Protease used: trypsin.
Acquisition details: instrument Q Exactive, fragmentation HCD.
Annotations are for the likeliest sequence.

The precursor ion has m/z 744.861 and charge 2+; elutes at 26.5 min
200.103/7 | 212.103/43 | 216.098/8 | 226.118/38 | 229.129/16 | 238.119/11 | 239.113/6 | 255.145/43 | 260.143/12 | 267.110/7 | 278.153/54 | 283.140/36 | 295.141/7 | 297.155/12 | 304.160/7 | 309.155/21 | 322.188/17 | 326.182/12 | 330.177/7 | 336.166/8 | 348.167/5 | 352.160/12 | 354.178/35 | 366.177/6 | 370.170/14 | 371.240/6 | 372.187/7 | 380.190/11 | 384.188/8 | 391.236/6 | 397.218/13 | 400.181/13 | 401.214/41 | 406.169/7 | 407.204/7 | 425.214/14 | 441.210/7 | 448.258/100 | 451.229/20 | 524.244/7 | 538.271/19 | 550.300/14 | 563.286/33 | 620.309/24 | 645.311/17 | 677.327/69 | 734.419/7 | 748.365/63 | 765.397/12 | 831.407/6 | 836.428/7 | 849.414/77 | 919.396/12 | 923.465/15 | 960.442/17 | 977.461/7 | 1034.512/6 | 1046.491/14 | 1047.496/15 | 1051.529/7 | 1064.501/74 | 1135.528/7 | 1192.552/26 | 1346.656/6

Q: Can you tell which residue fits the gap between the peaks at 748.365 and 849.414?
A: The residue matching the gap of 101.049 is threonine (T), residue mass 101.048.

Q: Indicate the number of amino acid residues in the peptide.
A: Residues: 17.

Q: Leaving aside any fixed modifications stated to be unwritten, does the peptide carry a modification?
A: Yes. To be listed: deamidation on N13.

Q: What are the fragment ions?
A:
278.153	y2
391.236	y3
448.258	y4
563.286	y5
620.309	y6
677.327	y7
748.365	y8
849.414	y9
977.461	y10
1064.501	y11
1192.552	y13
645.311	y14++
200.103	b3
297.155	b4
354.178	b5
425.214	b6
260.143	y2-H2O
366.177	y8-NH3++
831.407	y9-H2O
960.442	y10-NH3
1046.491	y11-H2O
524.244	y11-NH3++
336.166	b5-H2O
407.204	b6-H2O
326.182	a5
397.218	a6
212.103	internal GPG
216.098	internal SQ
226.118	internal AGP
283.140	internal AGPG
441.210	internal PGASQ
1047.496	y11-H2O M+1

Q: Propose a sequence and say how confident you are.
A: AAGPGASQTAGGN(+0.98)GLMK
Probability correct: 0.99

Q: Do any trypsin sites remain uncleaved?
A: Count: 0.